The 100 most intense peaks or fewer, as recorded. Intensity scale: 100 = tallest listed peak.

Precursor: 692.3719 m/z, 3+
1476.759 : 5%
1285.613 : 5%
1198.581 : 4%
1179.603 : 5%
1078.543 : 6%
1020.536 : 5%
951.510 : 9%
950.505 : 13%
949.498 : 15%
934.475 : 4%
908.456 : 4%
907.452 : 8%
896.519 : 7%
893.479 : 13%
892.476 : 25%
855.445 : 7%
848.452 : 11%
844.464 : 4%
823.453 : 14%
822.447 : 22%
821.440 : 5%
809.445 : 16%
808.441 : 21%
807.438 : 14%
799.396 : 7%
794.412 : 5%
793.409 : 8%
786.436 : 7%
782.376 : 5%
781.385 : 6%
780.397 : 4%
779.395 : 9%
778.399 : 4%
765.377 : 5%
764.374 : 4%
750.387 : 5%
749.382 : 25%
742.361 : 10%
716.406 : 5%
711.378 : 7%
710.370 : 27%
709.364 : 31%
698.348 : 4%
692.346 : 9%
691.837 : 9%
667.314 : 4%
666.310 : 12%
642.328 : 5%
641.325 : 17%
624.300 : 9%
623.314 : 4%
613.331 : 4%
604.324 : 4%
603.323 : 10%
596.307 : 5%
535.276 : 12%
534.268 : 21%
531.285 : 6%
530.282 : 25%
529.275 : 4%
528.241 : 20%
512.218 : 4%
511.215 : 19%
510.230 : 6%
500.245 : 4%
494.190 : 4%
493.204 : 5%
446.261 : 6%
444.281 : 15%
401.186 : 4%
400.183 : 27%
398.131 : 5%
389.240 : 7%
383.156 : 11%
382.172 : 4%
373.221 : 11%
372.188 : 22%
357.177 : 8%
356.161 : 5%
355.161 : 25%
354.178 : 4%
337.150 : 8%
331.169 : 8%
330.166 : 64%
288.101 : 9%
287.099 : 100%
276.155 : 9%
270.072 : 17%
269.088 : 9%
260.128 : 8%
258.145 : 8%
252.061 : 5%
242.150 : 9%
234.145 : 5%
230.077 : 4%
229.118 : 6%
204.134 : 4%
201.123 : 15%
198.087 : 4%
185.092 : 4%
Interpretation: VGTGGVKPTVTETVSW[Dioxidation]PLSK, fairly high, 90%
Modifications: dioxidation on W16
Elemental formula: C92H151N23O31
Monoisotopic mass: 2074.0946 Da
Error: -0.4 ppm
Explained intensity: 14%
Bonds covered: 10 of 19
Protein: Cytochrome oxidase c assembly-domain-containing protein (CTHT_0044980, G0S990)
Location: 230-249
Organism: Chaetomium thermophilum
Order taken from the database: V1-T3, V6-K7, P8-V10, S15-W16, P17-L18, S19-K20
Assigned peaks: {"234.145": "y2", "258.145": "b3", "354.178": "b5-H2O", "372.188": "b5", "444.281": "y4", "749.382": "y6", "750.387": "y6 isotope", "848.452": "y7", "896.519": "b10", "949.498": "y8", "950.505": "y8 isotope", "951.510": "y8 2nd isotope", "1078.543": "y9", "1476.759": "y13"}

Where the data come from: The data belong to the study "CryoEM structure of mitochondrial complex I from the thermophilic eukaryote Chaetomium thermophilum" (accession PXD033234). Sample organism: Thermochaetoides thermophila. Sample details: material: purified mitochondrial complex I. Cleavage enzyme: trypsin. The instrument was Orbitrap Fusion Lumos, and the fragmentation method was HCD.